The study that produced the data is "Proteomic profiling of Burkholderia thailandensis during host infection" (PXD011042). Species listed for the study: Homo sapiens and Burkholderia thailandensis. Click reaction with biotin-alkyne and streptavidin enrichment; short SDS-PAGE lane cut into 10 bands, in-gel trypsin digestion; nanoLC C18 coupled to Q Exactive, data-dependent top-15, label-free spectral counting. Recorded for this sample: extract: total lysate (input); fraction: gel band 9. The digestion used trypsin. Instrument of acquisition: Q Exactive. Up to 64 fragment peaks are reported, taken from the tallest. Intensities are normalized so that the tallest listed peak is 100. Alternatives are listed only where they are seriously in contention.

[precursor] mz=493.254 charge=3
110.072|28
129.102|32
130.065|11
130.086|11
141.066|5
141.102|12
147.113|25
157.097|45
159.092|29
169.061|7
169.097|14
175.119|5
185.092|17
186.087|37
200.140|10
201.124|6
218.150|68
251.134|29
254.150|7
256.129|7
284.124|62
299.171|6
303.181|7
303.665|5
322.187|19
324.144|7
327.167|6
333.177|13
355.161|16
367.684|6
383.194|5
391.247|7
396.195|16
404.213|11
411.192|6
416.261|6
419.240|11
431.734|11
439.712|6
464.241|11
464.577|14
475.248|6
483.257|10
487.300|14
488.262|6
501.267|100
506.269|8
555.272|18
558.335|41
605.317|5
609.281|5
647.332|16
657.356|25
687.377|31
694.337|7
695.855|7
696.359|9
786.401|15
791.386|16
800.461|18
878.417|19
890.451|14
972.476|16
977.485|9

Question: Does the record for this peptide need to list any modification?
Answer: No, none to report.

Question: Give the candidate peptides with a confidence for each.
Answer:
1. SPALHWEGVPADAK, very high, 99%

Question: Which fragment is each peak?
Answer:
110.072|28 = imm(H)
129.102|32 = y1-18
130.065|11 = n/a
130.086|11 = y1-17
141.066|5 = n/a
141.102|12 = internal PA-28
147.113|25 = y1
157.097|45 = a2
159.092|29 = imm(W)
169.061|7 = n/a
169.097|14 = internal PA
175.119|5 = n/a
185.092|17 = b2
186.087|37 = n/a
200.140|10 = y2-18
201.124|6 = y2-17
218.150|68 = y2
251.134|29 = y5(2+)
254.150|7 = internal GVP
256.129|7 = b3
284.124|62 = internal PAD
299.171|6 = n/a
303.181|7 = n/a
303.665|5 = n/a
322.187|19 = internal ALH
324.144|7 = internal HW
327.167|6 = n/a
333.177|13 = y3
355.161|16 = internal PADA
367.684|6 = n/a
383.194|5 = internal EGVP
391.247|7 = n/a
396.195|16 = n/a
404.213|11 = y4
411.192|6 = n/a
416.261|6 = n/a
419.240|11 = internal PALH
431.734|11 = n/a
439.712|6 = b8(2+)
464.241|11 = y13(3+)
464.577|14 = y13(3+) iso1
475.248|6 = n/a
483.257|10 = y5-18
487.300|14 = n/a
488.262|6 = b5-18
501.267|100 = y5
506.269|8 = b5
555.272|18 = y10(2+)
558.335|41 = n/a
605.317|5 = internal PALHW
609.281|5 = n/a
647.332|16 = y12(2+)
657.356|25 = y7
687.377|31 = n/a
694.337|7 = n/a
695.855|7 = y13(2+)
696.359|9 = y13(2+) iso1
786.401|15 = y8
791.386|16 = n/a
800.461|18 = n/a
878.417|19 = b8
890.451|14 = n/a
972.476|16 = y9
977.485|9 = b9